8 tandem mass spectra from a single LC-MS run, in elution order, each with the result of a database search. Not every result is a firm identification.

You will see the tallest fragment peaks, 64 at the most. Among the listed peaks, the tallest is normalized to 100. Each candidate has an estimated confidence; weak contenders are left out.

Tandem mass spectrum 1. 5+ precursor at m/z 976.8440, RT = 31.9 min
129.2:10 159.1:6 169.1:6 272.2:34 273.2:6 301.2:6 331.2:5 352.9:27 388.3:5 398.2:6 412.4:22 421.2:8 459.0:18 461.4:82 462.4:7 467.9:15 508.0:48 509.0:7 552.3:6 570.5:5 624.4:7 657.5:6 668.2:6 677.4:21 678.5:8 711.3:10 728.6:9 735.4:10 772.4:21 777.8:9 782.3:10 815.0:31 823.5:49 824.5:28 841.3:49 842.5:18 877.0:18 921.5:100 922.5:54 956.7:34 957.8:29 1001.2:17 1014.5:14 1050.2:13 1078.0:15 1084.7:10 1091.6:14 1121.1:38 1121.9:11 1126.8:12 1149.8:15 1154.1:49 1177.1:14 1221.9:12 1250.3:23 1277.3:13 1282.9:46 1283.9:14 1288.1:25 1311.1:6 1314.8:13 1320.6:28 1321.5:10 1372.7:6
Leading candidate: unassigned

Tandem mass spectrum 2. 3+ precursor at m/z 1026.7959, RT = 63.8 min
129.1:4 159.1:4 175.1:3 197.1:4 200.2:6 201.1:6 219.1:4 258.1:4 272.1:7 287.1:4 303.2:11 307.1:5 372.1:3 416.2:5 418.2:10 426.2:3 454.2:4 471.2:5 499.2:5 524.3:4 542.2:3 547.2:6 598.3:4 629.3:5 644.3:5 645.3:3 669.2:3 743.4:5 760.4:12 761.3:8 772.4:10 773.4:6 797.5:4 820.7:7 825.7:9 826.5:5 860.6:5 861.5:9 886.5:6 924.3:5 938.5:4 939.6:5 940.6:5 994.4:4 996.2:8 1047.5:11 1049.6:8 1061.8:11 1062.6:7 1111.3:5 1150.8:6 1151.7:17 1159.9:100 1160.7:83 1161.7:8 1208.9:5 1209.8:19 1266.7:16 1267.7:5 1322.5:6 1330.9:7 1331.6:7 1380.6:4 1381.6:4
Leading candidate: unknown

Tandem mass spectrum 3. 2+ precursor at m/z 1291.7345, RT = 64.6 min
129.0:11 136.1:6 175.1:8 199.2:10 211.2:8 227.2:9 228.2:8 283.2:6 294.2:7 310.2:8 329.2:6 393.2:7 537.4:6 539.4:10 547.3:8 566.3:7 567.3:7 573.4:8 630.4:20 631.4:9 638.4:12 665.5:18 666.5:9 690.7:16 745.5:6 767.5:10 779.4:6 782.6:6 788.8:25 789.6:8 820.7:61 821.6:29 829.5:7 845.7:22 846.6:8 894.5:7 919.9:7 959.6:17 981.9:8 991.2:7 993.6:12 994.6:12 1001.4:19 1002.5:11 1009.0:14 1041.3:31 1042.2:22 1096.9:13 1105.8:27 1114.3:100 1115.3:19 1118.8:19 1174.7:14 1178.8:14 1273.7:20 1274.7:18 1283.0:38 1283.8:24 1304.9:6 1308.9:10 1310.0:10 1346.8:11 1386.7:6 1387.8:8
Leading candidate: unidentified

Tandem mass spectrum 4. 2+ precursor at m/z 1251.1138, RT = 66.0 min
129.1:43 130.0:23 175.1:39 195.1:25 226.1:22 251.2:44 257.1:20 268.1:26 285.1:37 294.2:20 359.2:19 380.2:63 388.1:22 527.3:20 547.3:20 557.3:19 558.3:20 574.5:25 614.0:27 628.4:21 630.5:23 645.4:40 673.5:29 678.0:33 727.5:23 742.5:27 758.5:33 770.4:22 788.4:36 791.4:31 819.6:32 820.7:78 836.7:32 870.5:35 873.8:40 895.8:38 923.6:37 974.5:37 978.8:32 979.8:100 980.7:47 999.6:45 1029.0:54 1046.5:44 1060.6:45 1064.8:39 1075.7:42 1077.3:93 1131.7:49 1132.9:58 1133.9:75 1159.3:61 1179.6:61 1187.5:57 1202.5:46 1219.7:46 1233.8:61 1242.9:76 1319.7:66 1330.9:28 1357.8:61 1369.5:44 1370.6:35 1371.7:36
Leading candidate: IHEFKDVTGNTEWWLAEVNGR (prob. 0.99)
Precursor mass error: -0.2 ppm
Order not shown by the fragments: I1-H2, K5-D6, V7-T11, E17-G20
Labelled peaks:
y1+	175.1
y5+	574.5
y6+	645.4
y7+	758.5
y10++	630.5
b2+	251.2
b3+	380.2
b4+	527.3
b6+	770.4
b12+	1371.7
y5-NH3+	557.3
y6-NH3+	628.4
a6+	742.5

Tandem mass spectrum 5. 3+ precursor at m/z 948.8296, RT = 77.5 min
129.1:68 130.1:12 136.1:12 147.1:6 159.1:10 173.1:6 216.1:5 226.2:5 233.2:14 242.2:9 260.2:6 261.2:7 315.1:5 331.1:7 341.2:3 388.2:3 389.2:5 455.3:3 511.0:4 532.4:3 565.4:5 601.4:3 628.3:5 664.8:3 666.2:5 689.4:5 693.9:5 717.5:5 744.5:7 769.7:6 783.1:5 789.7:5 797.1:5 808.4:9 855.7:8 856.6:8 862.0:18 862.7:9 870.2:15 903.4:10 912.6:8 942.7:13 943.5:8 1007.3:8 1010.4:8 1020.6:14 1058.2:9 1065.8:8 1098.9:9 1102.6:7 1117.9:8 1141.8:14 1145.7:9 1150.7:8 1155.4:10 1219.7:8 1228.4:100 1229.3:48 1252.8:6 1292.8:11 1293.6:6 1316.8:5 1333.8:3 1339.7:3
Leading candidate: no confident match

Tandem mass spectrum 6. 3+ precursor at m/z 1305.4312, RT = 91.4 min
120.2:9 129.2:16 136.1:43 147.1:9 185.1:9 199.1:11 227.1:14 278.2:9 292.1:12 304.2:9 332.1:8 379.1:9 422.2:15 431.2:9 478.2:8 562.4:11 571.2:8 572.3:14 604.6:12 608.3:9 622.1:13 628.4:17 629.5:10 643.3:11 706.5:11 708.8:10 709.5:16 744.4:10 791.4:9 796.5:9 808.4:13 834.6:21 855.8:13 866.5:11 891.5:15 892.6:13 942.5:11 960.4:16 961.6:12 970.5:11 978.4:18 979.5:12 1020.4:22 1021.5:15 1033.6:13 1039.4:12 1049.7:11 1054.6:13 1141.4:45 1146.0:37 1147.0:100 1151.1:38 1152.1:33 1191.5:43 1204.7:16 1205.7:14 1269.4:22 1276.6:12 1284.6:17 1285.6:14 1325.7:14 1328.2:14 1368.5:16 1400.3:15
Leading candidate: no peptide assigned

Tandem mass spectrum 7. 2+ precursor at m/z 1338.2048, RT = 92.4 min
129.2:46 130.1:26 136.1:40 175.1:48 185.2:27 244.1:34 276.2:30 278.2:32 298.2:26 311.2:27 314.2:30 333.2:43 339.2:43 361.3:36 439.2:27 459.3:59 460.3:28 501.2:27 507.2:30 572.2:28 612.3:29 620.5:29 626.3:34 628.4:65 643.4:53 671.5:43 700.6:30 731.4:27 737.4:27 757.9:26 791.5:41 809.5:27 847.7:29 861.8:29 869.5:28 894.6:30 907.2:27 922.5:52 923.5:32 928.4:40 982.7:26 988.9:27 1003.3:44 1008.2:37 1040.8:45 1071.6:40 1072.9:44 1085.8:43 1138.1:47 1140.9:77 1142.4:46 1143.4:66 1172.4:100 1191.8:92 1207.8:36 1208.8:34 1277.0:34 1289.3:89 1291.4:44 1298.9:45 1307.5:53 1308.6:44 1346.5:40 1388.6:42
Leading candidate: NAFPLGAPALVTSQATTLSTFQPTNK (prob. 0.60)
Labelled peaks:
y4+	459.3
y8+	922.5
y19++	1003.3
y23++	1172.4
b3+	333.2
b7+	671.5
y1-H2O+	129.2
a6+	572.2
a7+	643.4
y8+ isotope	923.5

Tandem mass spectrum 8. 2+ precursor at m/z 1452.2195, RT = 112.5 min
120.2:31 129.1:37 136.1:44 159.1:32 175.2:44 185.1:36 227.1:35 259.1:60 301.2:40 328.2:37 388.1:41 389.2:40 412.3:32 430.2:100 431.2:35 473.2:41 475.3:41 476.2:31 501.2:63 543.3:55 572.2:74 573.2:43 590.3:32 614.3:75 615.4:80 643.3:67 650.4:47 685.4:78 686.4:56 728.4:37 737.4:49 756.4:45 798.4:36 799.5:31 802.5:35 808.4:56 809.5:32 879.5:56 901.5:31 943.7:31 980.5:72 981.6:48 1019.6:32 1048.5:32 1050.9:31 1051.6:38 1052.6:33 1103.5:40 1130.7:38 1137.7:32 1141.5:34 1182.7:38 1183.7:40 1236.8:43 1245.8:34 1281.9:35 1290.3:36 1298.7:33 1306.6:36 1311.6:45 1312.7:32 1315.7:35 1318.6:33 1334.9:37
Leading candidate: no peptide assigned

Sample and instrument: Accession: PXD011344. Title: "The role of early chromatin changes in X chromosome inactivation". The sample derives from Mus musculus. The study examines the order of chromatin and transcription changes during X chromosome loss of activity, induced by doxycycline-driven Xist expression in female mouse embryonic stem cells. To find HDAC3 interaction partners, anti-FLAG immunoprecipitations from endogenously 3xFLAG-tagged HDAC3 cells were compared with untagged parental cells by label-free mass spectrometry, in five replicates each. Sample details: strain: TX1072 female embryonic stem cell line or derived clone; material: embryonic stem cell nuclear extract; extract: anti-FLAG immunoprecipitation, on-bead digest. Digestion protease: trypsin. Instrument used: Orbitrap Fusion. Fragmentation used: HCD. Expect fragment mass errors of up to 0.5 m/z.